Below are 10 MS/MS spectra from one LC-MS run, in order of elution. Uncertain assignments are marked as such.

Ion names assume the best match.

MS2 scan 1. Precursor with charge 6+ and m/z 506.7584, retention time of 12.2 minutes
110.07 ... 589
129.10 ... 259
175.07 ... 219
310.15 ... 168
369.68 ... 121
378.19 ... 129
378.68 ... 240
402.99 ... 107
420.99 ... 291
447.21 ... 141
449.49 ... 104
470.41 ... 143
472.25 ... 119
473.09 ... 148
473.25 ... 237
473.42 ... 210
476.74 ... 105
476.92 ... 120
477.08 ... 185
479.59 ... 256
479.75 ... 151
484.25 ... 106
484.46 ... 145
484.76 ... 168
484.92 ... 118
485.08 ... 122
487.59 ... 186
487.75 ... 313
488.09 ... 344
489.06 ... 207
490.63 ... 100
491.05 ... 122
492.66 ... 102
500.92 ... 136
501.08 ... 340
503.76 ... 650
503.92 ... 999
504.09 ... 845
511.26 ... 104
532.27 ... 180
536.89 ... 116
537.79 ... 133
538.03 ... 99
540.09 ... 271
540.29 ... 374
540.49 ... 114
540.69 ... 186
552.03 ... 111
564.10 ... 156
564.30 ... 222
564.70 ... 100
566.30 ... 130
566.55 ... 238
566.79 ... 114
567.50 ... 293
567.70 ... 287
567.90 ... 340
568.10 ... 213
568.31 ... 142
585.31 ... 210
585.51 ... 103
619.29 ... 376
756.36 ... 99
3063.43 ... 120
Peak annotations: 110.07 (imm H), 175.07 (a2), 310.15 (y5 2+), 369.68 (y6-H2O 2+), 378.68 (y6 2+), 447.21 (y7 2+), 473.09 (y22 6+), 473.25 (y22 6+ iso1), 473.42 (y22 6+ iso2), 487.59 (y23 6+), 503.76 (parent-H2O 6+), 503.92 (parent-NH3 6+), 504.09 (parent-NH3 6+ iso1), 511.26 (y8 2+), 532.27 (y4), 619.29 (y5), 756.36 (y6)
Top hit: DSHAKRHHGYKRKFHEKHHSHRGY, 0.60
Measured neutral mass: 3034.507 Da

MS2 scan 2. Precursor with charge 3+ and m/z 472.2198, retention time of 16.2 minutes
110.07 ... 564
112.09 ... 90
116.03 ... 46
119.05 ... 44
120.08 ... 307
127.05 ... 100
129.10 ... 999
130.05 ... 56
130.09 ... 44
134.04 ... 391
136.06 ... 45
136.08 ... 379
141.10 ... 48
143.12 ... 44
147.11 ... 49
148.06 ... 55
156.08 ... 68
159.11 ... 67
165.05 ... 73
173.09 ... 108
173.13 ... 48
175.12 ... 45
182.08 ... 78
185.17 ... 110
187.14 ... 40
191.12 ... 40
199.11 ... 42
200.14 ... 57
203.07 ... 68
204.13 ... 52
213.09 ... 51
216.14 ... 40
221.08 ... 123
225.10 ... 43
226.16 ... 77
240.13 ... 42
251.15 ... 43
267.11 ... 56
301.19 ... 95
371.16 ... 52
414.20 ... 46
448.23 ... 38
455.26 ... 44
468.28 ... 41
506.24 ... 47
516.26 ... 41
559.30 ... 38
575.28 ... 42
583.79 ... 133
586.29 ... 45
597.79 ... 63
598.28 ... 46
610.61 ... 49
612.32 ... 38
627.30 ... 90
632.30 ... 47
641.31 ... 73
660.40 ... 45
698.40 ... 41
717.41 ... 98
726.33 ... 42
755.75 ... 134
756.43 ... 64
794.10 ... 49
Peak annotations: 112.09 (imm R-NH3), 116.03 (y1-H2O), 134.04 (y1), 136.08 (imm Y), 199.11 (b2-NH3), 203.07 (y2-H2O), 216.14 (b2), 221.08 (y2), 414.20 (b4-NH3), 516.26 (b9 2+), 597.79 (b10 2+), 632.30 (b11-H2O 2+), 641.31 (b11 2+)
Top hit: KSSQEEVRSYSD, 0.90
Cleavages seen: 4 of 11
Measured neutral mass: 1413.638 Da
Residues the ladder does not order: K1-S2, S3-S9

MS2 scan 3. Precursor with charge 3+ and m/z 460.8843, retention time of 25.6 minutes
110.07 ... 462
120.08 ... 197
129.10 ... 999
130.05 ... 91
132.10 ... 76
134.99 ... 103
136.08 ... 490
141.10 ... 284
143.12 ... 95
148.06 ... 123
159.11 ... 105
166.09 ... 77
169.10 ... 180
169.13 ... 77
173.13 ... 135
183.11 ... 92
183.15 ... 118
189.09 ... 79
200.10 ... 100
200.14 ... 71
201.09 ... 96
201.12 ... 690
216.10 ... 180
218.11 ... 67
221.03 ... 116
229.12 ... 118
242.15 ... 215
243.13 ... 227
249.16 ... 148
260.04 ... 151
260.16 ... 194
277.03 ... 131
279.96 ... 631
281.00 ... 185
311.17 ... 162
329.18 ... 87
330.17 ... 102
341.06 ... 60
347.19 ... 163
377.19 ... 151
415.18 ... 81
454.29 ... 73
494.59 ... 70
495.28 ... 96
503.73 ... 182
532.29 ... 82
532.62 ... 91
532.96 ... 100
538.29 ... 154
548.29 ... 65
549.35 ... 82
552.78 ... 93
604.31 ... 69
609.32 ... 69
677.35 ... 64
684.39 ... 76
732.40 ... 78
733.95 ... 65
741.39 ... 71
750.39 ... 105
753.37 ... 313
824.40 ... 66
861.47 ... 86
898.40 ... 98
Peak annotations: none made
Top hit: no peptide assigned
Measured neutral mass: 1379.631 Da

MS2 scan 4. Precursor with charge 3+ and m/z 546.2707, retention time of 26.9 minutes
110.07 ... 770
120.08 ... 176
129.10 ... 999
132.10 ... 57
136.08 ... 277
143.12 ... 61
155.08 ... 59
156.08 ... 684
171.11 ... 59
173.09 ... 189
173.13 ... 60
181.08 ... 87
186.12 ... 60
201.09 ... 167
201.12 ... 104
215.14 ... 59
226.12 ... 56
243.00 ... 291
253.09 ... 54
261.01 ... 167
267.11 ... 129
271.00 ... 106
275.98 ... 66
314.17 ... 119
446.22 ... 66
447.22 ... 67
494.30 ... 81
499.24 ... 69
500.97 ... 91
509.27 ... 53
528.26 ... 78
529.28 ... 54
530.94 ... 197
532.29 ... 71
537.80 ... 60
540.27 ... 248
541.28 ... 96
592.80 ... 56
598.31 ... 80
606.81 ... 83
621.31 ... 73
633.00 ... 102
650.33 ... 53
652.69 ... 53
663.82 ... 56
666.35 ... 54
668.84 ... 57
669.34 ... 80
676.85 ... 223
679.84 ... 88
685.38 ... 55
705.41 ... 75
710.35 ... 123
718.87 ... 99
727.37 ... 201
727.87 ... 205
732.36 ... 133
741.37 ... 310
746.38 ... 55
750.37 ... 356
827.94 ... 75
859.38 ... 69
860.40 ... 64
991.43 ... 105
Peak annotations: 110.07 (imm H), 120.08 (imm F), 136.08 (imm Y), 156.08 (y1), 173.09 (a2), 201.09 (b2), 267.11 (y2-H2O), 446.22 (b7 2+), 540.27 (parent-H2O 3+), 676.85 (b10 2+), 710.35 (y10-NH3 2+), 718.87 (y10 2+), 732.36 (b11-H2O 2+), 741.37 (b11 2+)
Top hit: AETYRNRFWKEH, 0.85
Cleavages seen: 4 of 11
Measured neutral mass: 1635.790 Da
Residues the ladder does not order: A1-E2, T3-R7, F8-K10

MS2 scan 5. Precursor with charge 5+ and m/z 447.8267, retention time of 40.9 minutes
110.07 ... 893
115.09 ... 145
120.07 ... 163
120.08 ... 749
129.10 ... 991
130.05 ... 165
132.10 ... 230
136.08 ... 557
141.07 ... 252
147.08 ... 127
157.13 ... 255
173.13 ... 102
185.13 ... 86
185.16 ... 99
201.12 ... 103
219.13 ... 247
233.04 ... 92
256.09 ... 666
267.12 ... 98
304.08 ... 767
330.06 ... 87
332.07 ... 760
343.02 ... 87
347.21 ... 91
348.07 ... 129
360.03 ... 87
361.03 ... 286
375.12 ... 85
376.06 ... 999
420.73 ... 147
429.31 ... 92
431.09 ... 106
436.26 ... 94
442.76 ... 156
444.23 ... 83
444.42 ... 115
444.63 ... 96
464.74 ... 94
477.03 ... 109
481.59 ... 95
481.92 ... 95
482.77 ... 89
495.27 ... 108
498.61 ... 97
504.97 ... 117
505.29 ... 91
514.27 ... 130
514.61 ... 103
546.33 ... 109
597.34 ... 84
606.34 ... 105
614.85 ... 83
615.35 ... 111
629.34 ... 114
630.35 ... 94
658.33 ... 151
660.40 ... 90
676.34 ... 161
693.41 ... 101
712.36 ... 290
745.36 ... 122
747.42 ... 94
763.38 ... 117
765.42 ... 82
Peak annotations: none made
Top hit: no confident match
Measured neutral mass: 2234.097 Da

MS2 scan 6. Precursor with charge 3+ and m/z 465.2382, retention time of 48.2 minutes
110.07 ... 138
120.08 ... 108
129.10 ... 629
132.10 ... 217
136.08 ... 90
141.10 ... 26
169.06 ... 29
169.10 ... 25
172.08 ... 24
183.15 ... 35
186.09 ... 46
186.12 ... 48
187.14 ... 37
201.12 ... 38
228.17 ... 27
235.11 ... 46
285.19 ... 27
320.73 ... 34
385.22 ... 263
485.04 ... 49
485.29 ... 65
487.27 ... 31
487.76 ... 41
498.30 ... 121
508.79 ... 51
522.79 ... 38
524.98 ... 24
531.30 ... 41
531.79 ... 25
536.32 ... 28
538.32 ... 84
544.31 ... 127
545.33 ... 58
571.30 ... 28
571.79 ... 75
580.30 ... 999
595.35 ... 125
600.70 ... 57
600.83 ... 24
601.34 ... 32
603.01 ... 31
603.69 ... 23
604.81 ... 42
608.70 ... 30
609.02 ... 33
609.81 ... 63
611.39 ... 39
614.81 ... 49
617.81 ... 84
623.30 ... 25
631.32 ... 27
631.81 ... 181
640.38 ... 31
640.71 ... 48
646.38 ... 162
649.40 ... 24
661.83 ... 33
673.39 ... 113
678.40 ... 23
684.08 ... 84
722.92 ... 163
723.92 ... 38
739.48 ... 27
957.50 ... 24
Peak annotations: 120.08 (imm F), 132.10 (y1), 169.06 (b2-NH3), 186.09 (b2), 235.11 (y2), 487.27 (b8 2+), 522.79 (b9 2+), 571.30 (b10-H2O 2+), 571.79 (b10-NH3 2+), 580.30 (b10 2+), 604.81 (y10 2+), 623.30 (b11-NH3 2+), 631.81 (b11 2+), 661.83 (y11 2+)
Top hit: ANFTRRNLADCL, 0.95
Cleavages seen: 6 of 11
Measured neutral mass: 1392.693 Da
Residues the ladder does not order: F3-L8

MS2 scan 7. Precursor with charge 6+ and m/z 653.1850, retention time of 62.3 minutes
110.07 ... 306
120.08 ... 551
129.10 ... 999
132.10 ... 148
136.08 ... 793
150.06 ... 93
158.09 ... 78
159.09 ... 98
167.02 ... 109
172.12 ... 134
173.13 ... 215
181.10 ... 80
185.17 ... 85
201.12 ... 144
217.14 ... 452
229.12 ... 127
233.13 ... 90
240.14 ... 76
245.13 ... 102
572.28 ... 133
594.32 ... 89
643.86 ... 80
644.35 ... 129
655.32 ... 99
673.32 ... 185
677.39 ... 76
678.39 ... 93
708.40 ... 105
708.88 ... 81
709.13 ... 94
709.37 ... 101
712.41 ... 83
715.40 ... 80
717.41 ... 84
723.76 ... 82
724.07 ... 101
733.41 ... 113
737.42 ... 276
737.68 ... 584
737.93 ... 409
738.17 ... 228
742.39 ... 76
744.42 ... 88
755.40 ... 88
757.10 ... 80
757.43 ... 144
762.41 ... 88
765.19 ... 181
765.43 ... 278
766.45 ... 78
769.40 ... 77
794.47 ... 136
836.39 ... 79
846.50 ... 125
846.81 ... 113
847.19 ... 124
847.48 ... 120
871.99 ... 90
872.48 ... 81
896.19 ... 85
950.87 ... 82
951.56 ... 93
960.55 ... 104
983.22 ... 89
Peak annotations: none made
Top hit: not identified
Measured neutral mass: 3913.066 Da

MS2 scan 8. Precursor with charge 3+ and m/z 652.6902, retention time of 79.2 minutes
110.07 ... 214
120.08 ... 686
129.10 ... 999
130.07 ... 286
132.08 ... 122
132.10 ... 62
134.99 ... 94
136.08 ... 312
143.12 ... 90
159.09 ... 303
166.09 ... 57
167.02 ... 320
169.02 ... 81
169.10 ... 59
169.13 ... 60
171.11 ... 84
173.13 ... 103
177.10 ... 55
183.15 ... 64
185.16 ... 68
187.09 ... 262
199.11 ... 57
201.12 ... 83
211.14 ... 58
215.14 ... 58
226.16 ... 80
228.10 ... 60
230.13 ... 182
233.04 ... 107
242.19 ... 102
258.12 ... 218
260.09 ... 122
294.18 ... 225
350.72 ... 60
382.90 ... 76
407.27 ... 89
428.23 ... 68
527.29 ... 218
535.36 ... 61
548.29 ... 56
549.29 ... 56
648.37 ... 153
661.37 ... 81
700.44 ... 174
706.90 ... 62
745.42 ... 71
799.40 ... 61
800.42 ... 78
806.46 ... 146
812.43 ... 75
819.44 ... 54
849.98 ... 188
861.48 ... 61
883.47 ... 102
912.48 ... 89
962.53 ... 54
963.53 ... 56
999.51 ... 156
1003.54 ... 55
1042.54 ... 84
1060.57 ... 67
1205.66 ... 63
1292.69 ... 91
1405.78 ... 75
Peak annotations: 120.08 (imm F), 159.09 (imm W), 166.09 (y1), 230.13 (a2), 258.12 (b2), 294.18 (y2), 350.72 (y6 2+), 407.27 (y3), 535.36 (int(PPVIK)), 700.44 (y6), 806.46 (y14 2+), 849.98 (y15 2+)
Top hit: AWSPETRLDSLPPVIKF, 0.90
Cleavages seen: 6 of 16
Measured neutral mass: 1955.049 Da
Residues the ladder does not order: A1-W2, P4-L11, P12-V14

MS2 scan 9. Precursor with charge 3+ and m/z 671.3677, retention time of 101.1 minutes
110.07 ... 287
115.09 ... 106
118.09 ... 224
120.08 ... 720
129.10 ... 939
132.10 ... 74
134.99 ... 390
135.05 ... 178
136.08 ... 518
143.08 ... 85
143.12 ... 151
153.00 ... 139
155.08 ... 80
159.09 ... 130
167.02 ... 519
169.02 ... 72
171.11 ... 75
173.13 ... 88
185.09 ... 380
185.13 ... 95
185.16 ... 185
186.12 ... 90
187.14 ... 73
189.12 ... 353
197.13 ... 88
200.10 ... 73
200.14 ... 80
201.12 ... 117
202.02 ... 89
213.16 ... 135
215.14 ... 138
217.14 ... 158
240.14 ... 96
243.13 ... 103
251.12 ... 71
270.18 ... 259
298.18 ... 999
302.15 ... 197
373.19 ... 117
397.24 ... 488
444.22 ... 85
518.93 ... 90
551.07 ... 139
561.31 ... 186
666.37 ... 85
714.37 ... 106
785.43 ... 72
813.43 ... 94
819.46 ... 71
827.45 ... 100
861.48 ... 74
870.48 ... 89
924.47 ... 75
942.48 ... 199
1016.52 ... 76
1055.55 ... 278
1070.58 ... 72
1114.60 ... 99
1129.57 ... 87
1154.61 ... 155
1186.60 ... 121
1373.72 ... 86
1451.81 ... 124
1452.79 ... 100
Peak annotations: 118.09 (y1), 120.08 (imm F), 171.11 (y2-H2O), 185.09 (b2), 189.12 (y2), 200.10 (int(GAA)), 270.18 (a3), 298.18 (b3), 302.15 (int(PFG)), 373.19 (int(QPF)), 397.24 (b4), 444.22 (int(PFGAA)), 561.31 (y6), 1373.72 (y14), 1451.81 (b14)
Top hit: [+42.0106]-AALVLEDGSVLRGQPFGAAV, 0.90
Cleavages seen: 7 of 19
Measured neutral mass: 2011.081 Da
Residues the ladder does not order: A1-A2, L5-E6, D7-Q14, P15-A18

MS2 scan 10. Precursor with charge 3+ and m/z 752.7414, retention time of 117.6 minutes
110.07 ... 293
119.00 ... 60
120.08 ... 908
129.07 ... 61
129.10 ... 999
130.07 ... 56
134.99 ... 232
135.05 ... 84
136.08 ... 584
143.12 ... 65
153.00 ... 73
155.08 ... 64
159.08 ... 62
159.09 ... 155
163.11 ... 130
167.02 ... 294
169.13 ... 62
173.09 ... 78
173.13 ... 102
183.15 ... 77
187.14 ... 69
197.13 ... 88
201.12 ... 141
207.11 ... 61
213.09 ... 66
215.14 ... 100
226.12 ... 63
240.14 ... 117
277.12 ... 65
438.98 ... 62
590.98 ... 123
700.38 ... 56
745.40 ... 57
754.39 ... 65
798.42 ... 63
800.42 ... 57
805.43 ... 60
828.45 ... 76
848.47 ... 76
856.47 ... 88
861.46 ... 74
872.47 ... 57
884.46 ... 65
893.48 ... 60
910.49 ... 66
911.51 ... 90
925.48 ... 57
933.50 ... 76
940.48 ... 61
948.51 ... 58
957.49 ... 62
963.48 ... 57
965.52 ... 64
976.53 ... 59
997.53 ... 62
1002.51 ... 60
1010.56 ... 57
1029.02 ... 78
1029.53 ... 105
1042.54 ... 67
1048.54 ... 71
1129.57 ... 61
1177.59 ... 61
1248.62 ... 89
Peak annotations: none made
Top hit: no reliable match
Measured neutral mass: 2255.202 Da

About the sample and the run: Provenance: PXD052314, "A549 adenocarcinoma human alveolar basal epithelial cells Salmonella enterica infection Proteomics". Organisms in this study: Escherichia coli and Homo sapiens. Take into account that no protease digestion was applied to these peptides. The mass spectrometer used was Orbitrap Exploris 480, with HCD as the fragmentation method.